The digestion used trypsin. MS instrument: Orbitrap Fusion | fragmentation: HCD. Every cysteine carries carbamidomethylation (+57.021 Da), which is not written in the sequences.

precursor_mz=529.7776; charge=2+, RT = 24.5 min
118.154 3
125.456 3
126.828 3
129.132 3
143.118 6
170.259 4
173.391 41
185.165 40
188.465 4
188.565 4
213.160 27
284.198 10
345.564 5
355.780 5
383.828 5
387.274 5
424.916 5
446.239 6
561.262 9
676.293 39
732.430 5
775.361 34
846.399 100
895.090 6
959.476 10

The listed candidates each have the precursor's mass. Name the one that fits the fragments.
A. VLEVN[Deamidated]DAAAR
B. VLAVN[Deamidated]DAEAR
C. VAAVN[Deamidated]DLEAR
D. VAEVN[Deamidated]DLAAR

Answer B: VLAVN[Deamidated]DAEAR. How many b and y ions does each candidate match? 3 for A, 8 for B, 1 for C and 1 for D.

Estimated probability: 99%
Peaks accounted for: 846.40 (y8); 185.17 (a2); 676.29 (y6); 775.36 (y7); 213.16 (b2); 959.48 (y9); 284.20 (b3); 561.26 (y5); 446.24 (y4)